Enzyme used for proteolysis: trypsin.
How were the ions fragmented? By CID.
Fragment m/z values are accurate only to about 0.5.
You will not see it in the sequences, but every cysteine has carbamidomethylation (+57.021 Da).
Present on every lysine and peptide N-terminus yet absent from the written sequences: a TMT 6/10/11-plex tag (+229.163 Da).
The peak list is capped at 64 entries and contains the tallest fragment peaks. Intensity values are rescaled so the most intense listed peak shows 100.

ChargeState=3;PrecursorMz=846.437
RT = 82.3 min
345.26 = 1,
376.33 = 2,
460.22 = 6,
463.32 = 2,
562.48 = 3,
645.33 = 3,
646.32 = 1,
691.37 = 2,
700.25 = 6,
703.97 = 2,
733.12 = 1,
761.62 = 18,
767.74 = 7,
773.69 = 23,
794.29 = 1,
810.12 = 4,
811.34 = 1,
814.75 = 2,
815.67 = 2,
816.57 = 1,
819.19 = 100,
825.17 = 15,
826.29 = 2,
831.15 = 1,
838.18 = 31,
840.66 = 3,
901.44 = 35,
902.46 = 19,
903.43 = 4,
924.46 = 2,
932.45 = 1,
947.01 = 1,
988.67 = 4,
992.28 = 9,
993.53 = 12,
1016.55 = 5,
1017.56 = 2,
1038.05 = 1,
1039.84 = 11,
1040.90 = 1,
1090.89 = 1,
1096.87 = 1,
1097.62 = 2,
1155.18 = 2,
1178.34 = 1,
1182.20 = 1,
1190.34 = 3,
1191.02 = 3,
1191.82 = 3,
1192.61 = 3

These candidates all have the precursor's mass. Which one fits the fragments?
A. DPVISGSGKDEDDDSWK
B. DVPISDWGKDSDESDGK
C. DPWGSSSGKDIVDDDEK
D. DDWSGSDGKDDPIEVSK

Result: D, DDWSGSDGKDDPIEVSK. The b and y ion matches total 5 for A, 3 for B, 6 for C and 21 for D.

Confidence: very strong
Assignments: 460.22 b2, 562.48 y3, 761.62 b10^2, 773.69 y10^2, 819.19 b11^2, 840.66 parent-H2O^3, 901.44 y6, 902.46 y6+i, 988.67 b14^2, 992.28 b7, 1016.55 y7, 1017.56 y7+i, 1039.84 y15^2